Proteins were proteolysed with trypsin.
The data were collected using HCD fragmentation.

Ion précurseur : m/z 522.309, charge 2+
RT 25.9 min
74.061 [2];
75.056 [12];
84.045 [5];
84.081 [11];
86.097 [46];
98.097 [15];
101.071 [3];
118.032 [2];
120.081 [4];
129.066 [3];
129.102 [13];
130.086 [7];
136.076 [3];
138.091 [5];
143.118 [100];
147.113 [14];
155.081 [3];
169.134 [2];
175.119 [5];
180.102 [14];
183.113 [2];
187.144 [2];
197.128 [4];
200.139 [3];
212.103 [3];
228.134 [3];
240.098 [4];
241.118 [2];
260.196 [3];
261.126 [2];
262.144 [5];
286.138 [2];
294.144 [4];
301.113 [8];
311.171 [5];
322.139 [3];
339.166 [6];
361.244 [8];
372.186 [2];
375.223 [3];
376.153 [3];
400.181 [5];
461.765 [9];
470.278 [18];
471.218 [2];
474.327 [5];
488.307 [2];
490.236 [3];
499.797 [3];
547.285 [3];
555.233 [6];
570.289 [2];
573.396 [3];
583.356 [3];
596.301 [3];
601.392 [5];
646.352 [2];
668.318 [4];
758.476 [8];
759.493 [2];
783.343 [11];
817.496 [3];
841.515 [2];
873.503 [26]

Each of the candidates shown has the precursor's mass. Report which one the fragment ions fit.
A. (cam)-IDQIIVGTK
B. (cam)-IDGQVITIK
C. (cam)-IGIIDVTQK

(cam)-IDGQVITIK, choice B.

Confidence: good, 90%
Peaks accounted for: a1+ = 143.118, L/I immonium = 86.097, y8+ = 873.503, y1+ = 147.113, y1-H2O+ = 129.102, K-NH3 immonium = 84.081, y3+ = 361.244, y7+ = 758.476, internal DGQ = 301.113, y1-NH3+ = 130.086, internal DGQV = 400.181, y4+ = 474.327, Q-NH3 immonium = 84.045, Q immonium = 101.071, y2+ = 260.196, internal QV = 228.134, internal QV-CO = 200.139, y5+ = 573.396, b2+ = 286.138, b4+ = 471.218, b5+ = 570.289, T immonium = 74.061